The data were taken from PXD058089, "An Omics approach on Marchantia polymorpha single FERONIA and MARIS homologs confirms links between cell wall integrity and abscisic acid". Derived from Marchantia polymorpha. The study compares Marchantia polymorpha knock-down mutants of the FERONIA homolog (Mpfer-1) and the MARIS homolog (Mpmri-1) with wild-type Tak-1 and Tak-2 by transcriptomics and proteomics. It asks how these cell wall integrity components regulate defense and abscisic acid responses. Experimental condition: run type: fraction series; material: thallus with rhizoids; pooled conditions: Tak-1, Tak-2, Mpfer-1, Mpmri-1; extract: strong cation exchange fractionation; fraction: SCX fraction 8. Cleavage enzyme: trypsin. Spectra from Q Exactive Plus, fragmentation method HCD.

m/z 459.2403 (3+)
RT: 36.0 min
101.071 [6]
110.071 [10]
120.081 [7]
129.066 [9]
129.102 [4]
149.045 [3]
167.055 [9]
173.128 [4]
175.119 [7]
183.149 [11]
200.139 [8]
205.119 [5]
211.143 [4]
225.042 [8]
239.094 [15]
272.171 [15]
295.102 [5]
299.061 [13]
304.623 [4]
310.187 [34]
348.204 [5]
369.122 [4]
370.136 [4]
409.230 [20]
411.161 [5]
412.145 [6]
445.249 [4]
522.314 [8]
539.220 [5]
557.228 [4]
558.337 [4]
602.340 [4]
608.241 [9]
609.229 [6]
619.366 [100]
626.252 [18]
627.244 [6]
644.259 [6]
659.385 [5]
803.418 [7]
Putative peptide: QQGDQSIPIHPR, 99%
Modified residues: none; Molecular formula: C58H94N20O19; Theoretical neutral mass: 1374.7004 Da; Error: -1.0 ppm; Protein match: RAF-like serine/threonine-protein kinase PRAF (PRAF, A0A2R6XIK6); Position in protein: 826-837; Observed mass: 1374.699 Da; Order not fixed by the main ion series: Q1-Q5
What each peak is: a1 = 101.07, imm(H) = 110.07, y1 = 175.12, internal IP-CO = 183.15, y3++ = 205.12, internal IP = 211.14, y2 = 272.17, y5++ = 310.19, internal PIH = 348.20, y3 = 409.23, b4-H2O = 411.16, b4-NH3 = 412.15, y4 = 522.31, b5-H2O = 539.22, b5 = 557.23, y5-NH3 = 602.34, y5 = 619.37, b6-H2O = 626.25, b6 = 644.26